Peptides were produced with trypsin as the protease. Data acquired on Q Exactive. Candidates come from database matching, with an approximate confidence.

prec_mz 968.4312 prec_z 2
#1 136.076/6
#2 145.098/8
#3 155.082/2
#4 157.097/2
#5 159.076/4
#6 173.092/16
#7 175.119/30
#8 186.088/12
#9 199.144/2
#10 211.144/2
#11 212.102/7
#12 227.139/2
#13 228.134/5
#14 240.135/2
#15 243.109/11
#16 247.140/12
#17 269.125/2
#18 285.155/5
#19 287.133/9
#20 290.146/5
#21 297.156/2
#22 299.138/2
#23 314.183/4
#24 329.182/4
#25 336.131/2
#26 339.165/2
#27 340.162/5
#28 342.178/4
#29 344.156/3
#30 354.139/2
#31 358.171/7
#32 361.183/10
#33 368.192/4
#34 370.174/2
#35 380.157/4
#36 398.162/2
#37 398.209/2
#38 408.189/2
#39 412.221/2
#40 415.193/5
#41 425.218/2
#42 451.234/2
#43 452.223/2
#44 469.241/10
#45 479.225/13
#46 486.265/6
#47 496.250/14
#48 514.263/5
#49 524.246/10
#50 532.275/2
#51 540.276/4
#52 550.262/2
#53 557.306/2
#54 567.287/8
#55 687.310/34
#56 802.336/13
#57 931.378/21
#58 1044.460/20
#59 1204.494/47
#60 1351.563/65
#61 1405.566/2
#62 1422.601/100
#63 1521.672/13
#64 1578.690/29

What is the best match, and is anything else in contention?
ATGQGVAFC(cam)IEDYYADR
Estimated probability: 0.99

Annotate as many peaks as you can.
{"1422.601": "y11", "1351.563": "y10", "1204.494": "y9", "687.310": "y5", "175.119": "y1", "1578.690": "y13", "931.378": "y7", "1044.460": "y8", "173.092": "b2", "496.250": "b6-H2O", "1521.672": "y12", "802.336": "y6", "186.088": "int. GQ", "243.109": "int. GQG", "524.246": "y4", "361.183": "y3", "287.133": "int. TGQ", "145.098": "a2", "567.287": "b7-H2O", "212.102": "b3-H2O", "358.171": "b4", "486.265": "a6", "136.076": "immonium Y", "514.263": "b6", "228.134": "int. GVA", "415.193": "b5", "285.155": "int. QGV", "290.146": "y2", "340.162": "b4-H2O", "342.178": "int. GQGV", "159.076": "int. TG", "344.156": "y3-NH3", "269.125": "int. TGQ-H2O", "155.082": "b2-H2O", "157.097": "int. GV", "1405.566": "y11-NH3"}

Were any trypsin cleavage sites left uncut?
No, none.

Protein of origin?
Glu/Leu/Phe/Val dehydrogenase family protein (MXAN_4327, Q1D4C2), residues 262 to 278.